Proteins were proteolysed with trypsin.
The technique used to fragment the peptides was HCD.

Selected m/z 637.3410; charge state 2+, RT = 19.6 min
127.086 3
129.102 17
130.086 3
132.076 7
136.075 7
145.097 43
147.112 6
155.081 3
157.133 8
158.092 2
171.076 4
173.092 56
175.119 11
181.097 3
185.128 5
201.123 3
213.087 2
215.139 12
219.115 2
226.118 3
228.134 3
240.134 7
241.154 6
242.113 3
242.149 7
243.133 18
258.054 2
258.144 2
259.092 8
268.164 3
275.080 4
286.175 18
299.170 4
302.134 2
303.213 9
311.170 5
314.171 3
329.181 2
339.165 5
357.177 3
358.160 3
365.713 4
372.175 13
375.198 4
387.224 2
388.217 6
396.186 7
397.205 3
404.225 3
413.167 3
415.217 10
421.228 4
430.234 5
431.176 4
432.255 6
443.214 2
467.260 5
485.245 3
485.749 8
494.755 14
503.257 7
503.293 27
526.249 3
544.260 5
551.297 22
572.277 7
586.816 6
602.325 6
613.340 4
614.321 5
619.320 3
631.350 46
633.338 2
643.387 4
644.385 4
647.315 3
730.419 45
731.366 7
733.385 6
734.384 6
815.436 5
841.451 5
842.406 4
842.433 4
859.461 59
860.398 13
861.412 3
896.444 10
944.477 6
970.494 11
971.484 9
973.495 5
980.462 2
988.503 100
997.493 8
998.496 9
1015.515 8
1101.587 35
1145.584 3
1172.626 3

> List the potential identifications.
* TAIEEVQAERK (0.99)

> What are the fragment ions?
* 147.112 = y1
* 303.213 = y2
* 432.255 = y3
* 503.293 = y4
* 631.350 = y5
* 730.419 = y6
* 365.713 = y6(2+)
* 859.461 = y7
* 430.234 = y7(2+)
* 988.503 = y8
* 494.755 = y8(2+)
* 1101.587 = y9
* 551.297 = y9(2+)
* 1172.626 = y10
* 586.816 = y10(2+)
* 173.092 = b2
* 286.175 = b3
* 415.217 = b4
* 544.260 = b5
* 129.102 = y1-H2O
* 130.086 = y1-NH3
* 613.340 = y5-H2O
* 614.321 = y5-NH3
* 841.451 = y7-H2O
* 421.228 = y7-H2O(2+)
* 970.494 = y8-H2O
* 485.749 = y8-H2O(2+)
* 155.081 = b2-H2O
* 268.164 = b3-H2O
* 397.205 = b4-H2O
* 526.249 = b5-H2O
* 145.097 = a2
* 387.224 = a4
* 157.133 = int AI-CO
* 185.128 = int AI
* 215.139 = int IE-CO
* 228.134 = int VQ
* 243.133 = int IE
* 259.092 = int EE
* 299.170 = int VQA
* 314.171 = int AIE
* 339.165 = int EVQ-H2O
* 357.177 = int EVQ
* 358.160 = int EEV
* 372.175 = int IEE
* 443.214 = int AIEE
* 485.245 = int QAER

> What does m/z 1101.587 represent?
The peak at m/z 1101.587 is the ion y9, which here means the last 9 residues (IEEVQAERK), charge 1+.

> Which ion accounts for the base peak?
m/z 988.503 is y8: the last 8 residues (EEVQAERK), charge 1+.